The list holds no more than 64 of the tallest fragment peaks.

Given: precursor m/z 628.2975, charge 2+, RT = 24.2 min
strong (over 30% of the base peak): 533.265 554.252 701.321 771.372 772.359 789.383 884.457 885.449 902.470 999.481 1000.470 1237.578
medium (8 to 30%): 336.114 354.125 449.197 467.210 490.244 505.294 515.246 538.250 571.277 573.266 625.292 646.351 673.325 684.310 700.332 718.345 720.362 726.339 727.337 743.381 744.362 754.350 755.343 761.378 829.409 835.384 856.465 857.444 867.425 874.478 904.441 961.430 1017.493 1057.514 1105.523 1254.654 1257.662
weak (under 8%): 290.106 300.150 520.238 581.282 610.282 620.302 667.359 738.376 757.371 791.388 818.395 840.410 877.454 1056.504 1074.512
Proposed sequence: QQKGEFAIDGY
Certainty: 99%
Cleavages seen: 7 of 10
From protein: Src kinase-associated phosphoprotein 2 (SKAP2, O75563)
Location: 159-169
Precursor neutral mass: 1254.580 Da
Stretches of unproven order: K3-E5
Marked peaks: 354.125 is y3, 467.210 is y4, 538.250 is y5, 999.481 is y9, 571.277 is b5, 718.345 is b6, 789.383 is b7, 902.470 is b8, 1017.493 is b9, 1074.512 is b10, 336.114 is y3-H2O, 449.197 is y4-H2O, 520.238 is y5-H2O, 554.252 is b5-NH3, 700.332 is b6-H2O, 701.321 is b6-NH3, 771.372 is b7-H2O, 772.359 is b7-NH3, 884.457 is b8-H2O, 885.449 is b8-NH3, 1000.470 is b9-NH3, 1056.504 is b10-H2O, 761.378 is a7, 874.478 is a8, 300.150 is int. AID

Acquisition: This sample is of Homo sapiens origin. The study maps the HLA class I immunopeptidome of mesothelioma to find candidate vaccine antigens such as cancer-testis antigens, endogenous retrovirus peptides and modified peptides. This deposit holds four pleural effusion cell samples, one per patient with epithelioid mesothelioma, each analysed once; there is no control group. Experimental condition: material: pleural effusion cells; clinical group: epithelioid malignant pleural mesothelioma; extract: HLA class I peptides (W6/32 immunoprecipitation). The peptides under study were measured in the absence of a protease digestion step. Acquisition instrument: Bruker Daltonics timsTOF series.